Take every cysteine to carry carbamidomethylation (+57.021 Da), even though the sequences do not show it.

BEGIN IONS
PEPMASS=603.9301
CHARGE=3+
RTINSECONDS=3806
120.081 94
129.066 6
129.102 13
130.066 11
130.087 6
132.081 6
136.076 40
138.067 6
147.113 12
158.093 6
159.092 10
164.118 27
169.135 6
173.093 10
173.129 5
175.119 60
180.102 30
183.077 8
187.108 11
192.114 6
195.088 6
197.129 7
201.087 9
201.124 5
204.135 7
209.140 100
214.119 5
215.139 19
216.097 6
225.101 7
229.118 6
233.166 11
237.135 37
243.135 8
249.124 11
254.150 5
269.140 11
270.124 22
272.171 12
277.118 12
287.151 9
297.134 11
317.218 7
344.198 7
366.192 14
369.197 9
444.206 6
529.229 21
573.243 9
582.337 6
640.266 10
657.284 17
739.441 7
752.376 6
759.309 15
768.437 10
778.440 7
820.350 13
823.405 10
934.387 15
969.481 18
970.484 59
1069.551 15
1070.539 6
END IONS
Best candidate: QWFEADVNYQCGHR
Posterior probability: 90%
Alternatives: none
Modifications: only the fixed ones | Molecular formula: C79H108N24O24S | Mass error: -0.2 ppm | Backbone bonds with an ion: 6 of 13 | Organism: Proteus mirabilis | Precursor neutral mass: 1808.768 Da
Matched peaks:
175.119,y1
369.197,y3
529.229,y4
657.284,y5
820.350,y6
934.387,y7
158.093,y1-NH3
640.266,y5-NH3
297.134,b2-H2O
444.206,b3-H2O
573.243,b4-H2O
759.309,b6-H2O
287.151,a2
120.081,F immonium
136.076,Y immonium
159.092,W immonium

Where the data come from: Species listed for the study: Candida albicans and Proteus mirabilis HI4320. Recorded for this sample: strain: HI4320; medium: KBM cell culture medium; treatment: none (unconditioned medium); time: 5 h. Peptides were produced with trypsin as the protease. Spectrometer: Q Exactive HF.